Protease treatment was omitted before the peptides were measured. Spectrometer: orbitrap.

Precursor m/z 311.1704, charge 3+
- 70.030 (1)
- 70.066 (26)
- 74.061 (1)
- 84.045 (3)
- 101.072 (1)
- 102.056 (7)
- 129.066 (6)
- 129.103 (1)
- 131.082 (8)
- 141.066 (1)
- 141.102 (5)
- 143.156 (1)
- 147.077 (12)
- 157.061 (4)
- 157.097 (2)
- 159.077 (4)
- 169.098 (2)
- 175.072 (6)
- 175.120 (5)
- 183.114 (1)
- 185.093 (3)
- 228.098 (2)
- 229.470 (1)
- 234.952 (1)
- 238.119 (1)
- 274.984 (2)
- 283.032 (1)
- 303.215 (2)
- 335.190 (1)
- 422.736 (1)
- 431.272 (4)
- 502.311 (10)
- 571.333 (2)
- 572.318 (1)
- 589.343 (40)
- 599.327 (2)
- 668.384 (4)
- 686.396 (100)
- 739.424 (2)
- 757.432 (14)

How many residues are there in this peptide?
The peptide has 9 residues.

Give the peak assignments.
{"70.066": "Imm-P", "84.045": "Imm-Q-NH3", "101.072": "Imm-Q", "131.082": "SA-CO internal", "141.066": "SA-H2O internal", "141.102": "AP-CO internal", "147.077": "a2", "157.061": "b2-H2O", "157.097": "PS-CO internal", "159.077": "SA internal", "169.098": "AP internal", "175.072": "b2", "175.120": "y1", "185.093": "PS internal", "228.098": "b3-H2O", "229.470": "y6^3+", "303.215": "y2", "335.190": "y6-NH3^2+", "422.736": "y8^2+", "431.272": "y3", "502.311": "y4", "571.333": "y5-H2O", "572.318": "y5-NH3", "589.343": "y5", "668.384": "y6-H2O", "686.396": "y6", "739.424": "y7-H2O", "757.432": "y7"}

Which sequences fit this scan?
SSAPSAQKR 99%